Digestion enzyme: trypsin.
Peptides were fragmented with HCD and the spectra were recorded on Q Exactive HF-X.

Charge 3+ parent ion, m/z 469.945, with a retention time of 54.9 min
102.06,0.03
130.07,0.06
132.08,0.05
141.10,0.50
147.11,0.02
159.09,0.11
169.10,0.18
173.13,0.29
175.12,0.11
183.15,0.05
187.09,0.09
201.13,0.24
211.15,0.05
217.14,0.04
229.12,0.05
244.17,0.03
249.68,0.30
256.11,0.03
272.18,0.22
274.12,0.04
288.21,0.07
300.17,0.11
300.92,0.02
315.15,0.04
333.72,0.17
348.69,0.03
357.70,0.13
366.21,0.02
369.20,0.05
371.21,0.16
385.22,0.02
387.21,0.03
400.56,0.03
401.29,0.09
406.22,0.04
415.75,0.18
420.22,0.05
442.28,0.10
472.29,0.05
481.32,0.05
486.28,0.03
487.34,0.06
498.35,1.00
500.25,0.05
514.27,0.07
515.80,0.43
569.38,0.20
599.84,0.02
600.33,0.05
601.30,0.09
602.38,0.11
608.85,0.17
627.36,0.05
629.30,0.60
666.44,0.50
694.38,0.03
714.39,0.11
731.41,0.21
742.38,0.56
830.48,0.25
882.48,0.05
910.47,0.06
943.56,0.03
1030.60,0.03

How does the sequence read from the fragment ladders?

Neutral precursor mass: 1406.813 Da, from m/z 469.945 at charge 3+.

y ions read from the C-terminal end; the starting point is water plus a proton (19.018):
y1 175.12: +156.10 = R
y2 288.21: +113.09 = L/I
y3 401.29: +113.08 = L/I
y4 498.35: +97.06 = P
y5 569.38: +71.03 = A
y6 666.44: +97.06 = P
Gap from the last y ion to MH+: 741.38 = unidentified residues

b ladder (N-terminus first), start = proton (1.007):
b2 229.12: +228.11 = maybe D + L/I, or E + V, or M + P; order not shown
b3 385.22: +156.10 = R
b4 500.25: +115.03 = D
b5 629.30: +129.05 = E
b6 742.38: +113.08 = L/I
b8 910.47: +168.09 = maybe A + P; order not shown

The steps fix [228.11]RDELPAPLLR, where a mass stands for residues that they leave open. Each L may be isoleucine.

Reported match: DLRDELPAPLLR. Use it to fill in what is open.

Gap 228.11 -> DL (228.111)
Peptide mass: 1406.788 Da (calculated).

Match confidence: 0.99
Peaks accounted for:
175.12  y1
288.21  y2
401.29  y3
498.35  y4
249.68  y4++
569.38  y5
666.44  y6
333.72  y6++
229.12  b2
385.22  b3
500.25  b4
629.30  b5
315.15  b5++
742.38  b6
420.22  b7++
910.47  b8
481.32  y4-NH3
608.85  b11-NH3++
201.13  a2
601.30  a5
714.39  a6
882.48  a8
141.10  internal-PA-CO
169.10  internal-PA
183.15  internal-LP-CO
211.15  internal-LP
514.27  internal-LRDE
102.06  E immonium